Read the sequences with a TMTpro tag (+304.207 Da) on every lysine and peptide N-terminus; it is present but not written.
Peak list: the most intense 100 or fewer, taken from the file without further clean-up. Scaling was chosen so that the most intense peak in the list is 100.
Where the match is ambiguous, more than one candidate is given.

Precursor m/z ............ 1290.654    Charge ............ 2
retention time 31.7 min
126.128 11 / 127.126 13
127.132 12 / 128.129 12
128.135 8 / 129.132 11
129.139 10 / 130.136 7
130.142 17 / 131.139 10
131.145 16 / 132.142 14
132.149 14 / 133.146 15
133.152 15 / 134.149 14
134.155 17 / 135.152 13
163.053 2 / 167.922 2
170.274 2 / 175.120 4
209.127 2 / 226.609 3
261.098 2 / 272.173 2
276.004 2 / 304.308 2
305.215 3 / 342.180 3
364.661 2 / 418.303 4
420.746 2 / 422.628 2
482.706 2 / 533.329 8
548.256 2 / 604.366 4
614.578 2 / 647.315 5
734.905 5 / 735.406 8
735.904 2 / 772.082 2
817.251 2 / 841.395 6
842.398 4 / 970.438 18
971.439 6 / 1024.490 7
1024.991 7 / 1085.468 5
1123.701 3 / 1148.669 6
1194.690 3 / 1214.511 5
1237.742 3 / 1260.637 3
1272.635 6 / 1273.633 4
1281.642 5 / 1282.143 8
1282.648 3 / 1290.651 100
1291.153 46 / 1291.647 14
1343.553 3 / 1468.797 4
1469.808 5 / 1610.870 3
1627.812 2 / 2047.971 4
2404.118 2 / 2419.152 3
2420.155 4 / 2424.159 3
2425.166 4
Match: IDASKNEEDEGHSNSSPR 99%
Elemental formula: C93[13C]14H172N28[15N]4O41 | Theoretical neutral mass: 2579.2709 Da | Bond coverage: 12 of 17 | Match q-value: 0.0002 | From protein: Heterogeneous nuclear ribonucleoprotein D0 (Hnrnpd, Q60668) | Organism: Mus musculus | Neutral mass: 2579.293 Da
Peaks accounted for: parent 2+ at 1290.651, parent 2+ 13C at 1291.153, y9 at 970.438, tag reporter at 134.155, tag reporter at 130.142, tag reporter at 131.145, tag reporter at 133.146, tag reporter at 133.152, tag reporter at 132.149, parent 2+ 13C2 at 1291.647, tag reporter at 132.142, tag reporter at 134.149, tag reporter at 135.152, tag reporter at 127.126, tag reporter at 127.132, tag reporter at 128.129, tag reporter at 129.132, tag reporter at 126.128, tag reporter at 129.139, tag reporter at 131.139, b2 at 533.329, tag reporter at 128.135, parent-H2O 2+ 13C at 1282.143, y16 2+ at 1024.490, tag reporter at 130.136, y16 2+ 13C at 1024.991, y8 at 841.395, y9 13C at 971.439, parent-H2O 2+ at 1281.642, y6 at 647.315, y10 at 1085.468, y11 at 1214.511, y1 at 175.120, y8 13C at 842.398, y16 at 2047.971, b1 at 418.303, b3 at 604.366, b9 at 1610.870, parent-H2O 2+ 13C2 at 1282.648, tag ion at 305.215, b6 at 1237.742, y12 at 1343.553, y3-NH3 at 342.180, b5 at 1123.701, y2 at 272.173

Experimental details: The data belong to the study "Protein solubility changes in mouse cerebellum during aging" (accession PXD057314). Species: Mus musculus. Sample conditions: run type: fraction series; material: cerebellum; fraction: 54. The digesting enzyme was trypsin. Measured on Orbitrap Exploris 480 (HCD).